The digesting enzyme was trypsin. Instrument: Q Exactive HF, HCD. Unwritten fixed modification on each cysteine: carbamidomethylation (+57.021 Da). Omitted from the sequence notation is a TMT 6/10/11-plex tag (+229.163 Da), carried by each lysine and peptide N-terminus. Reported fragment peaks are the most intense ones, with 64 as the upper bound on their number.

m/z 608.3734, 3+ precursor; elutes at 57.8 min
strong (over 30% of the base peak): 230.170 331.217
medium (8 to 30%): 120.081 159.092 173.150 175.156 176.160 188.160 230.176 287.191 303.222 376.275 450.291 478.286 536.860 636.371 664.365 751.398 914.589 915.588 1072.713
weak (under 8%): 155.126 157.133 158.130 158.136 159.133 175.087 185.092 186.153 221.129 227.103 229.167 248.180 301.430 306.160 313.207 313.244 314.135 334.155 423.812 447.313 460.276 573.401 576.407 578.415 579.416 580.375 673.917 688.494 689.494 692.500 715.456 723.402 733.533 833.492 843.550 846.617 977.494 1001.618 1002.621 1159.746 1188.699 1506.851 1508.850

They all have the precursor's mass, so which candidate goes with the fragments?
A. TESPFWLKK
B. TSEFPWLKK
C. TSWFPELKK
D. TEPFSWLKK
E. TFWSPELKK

E fits best. Looking at matched b and y ions, we get 6 for A, 6 for B, 9 for C, 6 for D and 13 for E.

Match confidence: 99%
Assigned peaks: 230.170 intact tag, 331.217 b1, 478.286 b2, 376.275 y1, 751.398 b4, 664.365 b3, 159.092 imm. W, 303.222 a1, 120.081 imm. F, 1072.713 y5, 450.291 a2, 636.371 a3, 536.860 y5²⁺, 1159.746 y6, 977.494 b6, 227.103 int. PE, 846.617 y3, 723.402 a4, 733.533 y2, 306.160 int. FW-CO, 460.276 b2-H2O, 580.375 y6²⁺, 314.135 int. SPE, 334.155 int. FW, 423.812 y3²⁺, 185.092 int. SP